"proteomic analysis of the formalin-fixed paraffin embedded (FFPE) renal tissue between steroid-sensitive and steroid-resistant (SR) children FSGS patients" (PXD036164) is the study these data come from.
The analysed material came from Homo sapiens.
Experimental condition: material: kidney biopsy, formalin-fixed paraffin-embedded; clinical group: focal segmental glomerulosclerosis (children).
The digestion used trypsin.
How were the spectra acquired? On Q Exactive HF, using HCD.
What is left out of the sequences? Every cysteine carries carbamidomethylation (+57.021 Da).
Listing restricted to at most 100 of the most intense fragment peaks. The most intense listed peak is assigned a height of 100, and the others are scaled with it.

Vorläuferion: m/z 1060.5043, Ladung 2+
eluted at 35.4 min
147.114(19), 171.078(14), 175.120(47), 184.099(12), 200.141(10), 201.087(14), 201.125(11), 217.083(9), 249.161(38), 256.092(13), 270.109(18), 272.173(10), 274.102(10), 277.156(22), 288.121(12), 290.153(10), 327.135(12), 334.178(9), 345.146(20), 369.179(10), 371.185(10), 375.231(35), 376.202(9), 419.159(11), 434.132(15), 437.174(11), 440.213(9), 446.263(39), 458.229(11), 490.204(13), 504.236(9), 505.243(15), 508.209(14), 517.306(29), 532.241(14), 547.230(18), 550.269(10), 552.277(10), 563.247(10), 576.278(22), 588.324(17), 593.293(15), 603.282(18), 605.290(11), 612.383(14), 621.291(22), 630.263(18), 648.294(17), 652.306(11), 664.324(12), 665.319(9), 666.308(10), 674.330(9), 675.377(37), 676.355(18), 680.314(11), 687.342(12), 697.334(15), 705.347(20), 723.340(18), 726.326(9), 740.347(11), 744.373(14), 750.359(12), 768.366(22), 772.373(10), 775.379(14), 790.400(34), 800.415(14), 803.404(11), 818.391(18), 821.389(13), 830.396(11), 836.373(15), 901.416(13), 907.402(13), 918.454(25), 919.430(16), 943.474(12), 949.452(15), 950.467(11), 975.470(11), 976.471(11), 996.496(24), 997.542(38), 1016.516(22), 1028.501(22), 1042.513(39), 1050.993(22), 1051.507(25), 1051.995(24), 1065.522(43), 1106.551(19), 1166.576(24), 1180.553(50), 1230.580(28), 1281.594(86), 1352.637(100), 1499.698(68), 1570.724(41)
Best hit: LYGSEAFATDFQDSAAAK(succ)K (0.90)
Modified residues: succinylation on K18
Chemical formula: C94H138N22O34
Calculated monoisotopic mass: 2118.9746 Da
Error: +9.2 ppm
Intensity explained: 49%
Cleavages seen: 16 of 18
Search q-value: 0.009
Precursor neutral mass: 2118.994 Da
Order not shown by the fragments: L1-Y2, S4-E5
Peak annotations: y1 147.114, internal EA 201.087, internal SE 217.083, a2 249.161, internal GSE-H2O 256.092, internal SEA-H2O 270.109, internal GSE 274.102, b2 277.156, internal SEA 288.121, internal AFA 290.153, b3 334.178, y2 375.231, y3 446.263, y4 517.306, b5-H2O 532.241, y5 588.324, a6 593.293, b6-H2O 603.282, b6 621.291, y6 675.377, y13++ 750.359, b7 768.366, y7-H2O 772.373, y7 790.400, b8-H2O 821.389, y8-NH3 901.416, y8 918.454, p-H2O++ 1051.507, p-NH3++ 1051.995, y9 1065.522, y10 1180.553, y11 1281.594, y12 1352.637, y13 1499.698, y14 1570.724